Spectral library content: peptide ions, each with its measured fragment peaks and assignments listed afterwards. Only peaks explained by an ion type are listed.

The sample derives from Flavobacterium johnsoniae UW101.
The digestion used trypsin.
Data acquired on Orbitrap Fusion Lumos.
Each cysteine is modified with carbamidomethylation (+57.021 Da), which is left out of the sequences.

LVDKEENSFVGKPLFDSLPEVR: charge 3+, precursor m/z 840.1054
175.118|20 "y1+"
183.148|20 "int PL-CO"
185.164|18 "a2+"
186.123|21 "int GK"
211.143|15 "int PL"
235.106|8 "int SF"
257.160|7 "y2-NH3+"
274.186|34 "y2+"
473.237|7 "y8-NH3++"
483.254|12 "y4-NH3+"
500.281|20 "y4+"
613.365|9 "y5+"
700.394|59 "y6+"
714.366|11 "b6+"
815.424|21 "y7+"
962.488|28 "y8+"
1075.572|19 "y9+"
1172.624|100 "y10+"
1357.744|18 "y12+"
Confidence: high

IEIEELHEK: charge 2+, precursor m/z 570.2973
110.070|9 "immonium H"
129.101|3 "y1-H2O+"
130.085|2 "y1-NH3+"
147.112|3 "y1+"
215.138|98 "a2+"
223.154|2 "int LH-CO"
225.122|3 "b2-H2O+"
243.133|90 "b2+"
249.097|2 "int HE-H2O"
251.149|4 "int LH"
258.143|7 "y2-H2O+"
259.091|3 "int EE"
267.107|12 "int HE"
276.154|9 "y2+"
354.164|3 "int EIE-H2O"
356.216|4 "b3+"
362.180|2 "int ELH-H2O"
372.174|9 "int EIE"
380.191|9 "int ELH"
383.688|2 "y6-H2O++"
395.202|4 "y3-H2O+"
413.212|41 "y3+"
449.236|7 "y7++"
485.258|4 "b4+"
501.217|3 "int EIEE"
504.751|8 "y8-H2O++"
508.284|1 "y4-H2O+"
509.233|11 "int EELH"
526.296|21 "y4+"
614.299|3 "b5+"
637.327|7 "y5-H2O+"
655.337|28 "y5+"
766.369|12 "y6-H2O+"
784.379|55 "y6+"
879.452|4 "y7-H2O+"
897.462|100 "y7+"
1008.493|12 "y8-H2O+"
1026.504|39 "y8+"
Confidence: high

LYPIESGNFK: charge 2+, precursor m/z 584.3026
120.080|26 "immonium F"
129.101|48 "y1-H2O+"
130.085|21 "y1-NH3+"
136.075|70 "immonium Y"
147.112|34 "y1+"
183.148|65 "int PI-CO"
211.143|32 "int PI"
215.138|16 "int IE-CO"
225.122|8 "int IE-H2O"
243.133|9 "int IE"
249.159|75 "a2+"
277.154|17 "b2+"
294.180|12 "y2+"
340.185|12 "int PIE"
446.230|58 "y8++"
465.245|9 "y4+"
552.276|33 "y5+"
598.277|10 "int PIESGN"
663.307|18 "y6-H2O+"
681.317|100 "y6+"
794.399|40 "y7+"
873.452|8 "y8-H2O+"
891.452|90 "y8+"
Confidence: high